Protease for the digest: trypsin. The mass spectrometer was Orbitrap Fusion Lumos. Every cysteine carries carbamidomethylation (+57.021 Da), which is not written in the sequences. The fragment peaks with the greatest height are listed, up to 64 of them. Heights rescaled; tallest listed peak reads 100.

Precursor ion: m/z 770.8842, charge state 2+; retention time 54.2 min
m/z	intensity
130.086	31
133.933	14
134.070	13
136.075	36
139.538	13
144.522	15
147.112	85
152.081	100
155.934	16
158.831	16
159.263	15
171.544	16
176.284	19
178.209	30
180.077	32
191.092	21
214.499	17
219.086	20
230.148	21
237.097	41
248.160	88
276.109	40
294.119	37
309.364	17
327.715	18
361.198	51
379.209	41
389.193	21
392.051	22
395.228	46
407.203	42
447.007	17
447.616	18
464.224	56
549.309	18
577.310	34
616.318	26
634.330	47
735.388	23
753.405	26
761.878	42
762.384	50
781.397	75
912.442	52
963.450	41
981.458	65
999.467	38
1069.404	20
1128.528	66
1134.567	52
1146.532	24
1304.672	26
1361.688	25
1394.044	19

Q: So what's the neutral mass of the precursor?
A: 1539.754 Da. Working: subtract the proton mass 1.00728 from the m/z, then multiply by 2.

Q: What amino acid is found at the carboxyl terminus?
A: Lysine [K].

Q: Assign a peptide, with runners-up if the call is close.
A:
1. [+42.0106]-HGGLGLGFMSFFTK (0.85)
2. another sequence or form (0.15)

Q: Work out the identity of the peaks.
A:
- y1-NH3, 130.086
- y1, 147.112
- a1, 152.081
- b1, 180.077
- b2-H2O, 219.086
- y2-H2O, 230.148
- b2, 237.097
- y2, 248.160
- b3-H2O, 276.109
- b3, 294.119
- a4, 379.209
- b4-H2O, 389.193
- y3, 395.228
- b4, 407.203
- b5, 464.224
- a6, 549.309
- b6, 577.310
- b7-H2O, 616.318
- b7, 634.330
- a8, 753.405
- precursor-H2O^2+, 761.878
- precursor-H2O^2+ M+1, 762.384
- b8, 781.397
- b9, 912.442
- b10-H2O, 981.458
- b10, 999.467
- b11-H2O, 1128.528
- y10, 1134.567
- b11, 1146.532
- y12, 1304.672
- y13, 1361.688

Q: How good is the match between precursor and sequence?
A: Referenced to the computed m/z of 770.8845, the error is -0.4 ppm.

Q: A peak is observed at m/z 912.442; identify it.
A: m/z 912.442, ion b9, the first 9 residues (HGGLGLGFM), charge 1+.

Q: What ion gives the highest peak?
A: Peak m/z 152.081 -> a1: the first residue (H), charge 1+, minus CO.

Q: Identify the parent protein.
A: Dihydrolipoyllysine-residue succinyltransferase component of 2-oxoglutarate dehydrogenase complex (Fjoh_1255, A5FKI1), residues 229 to 242.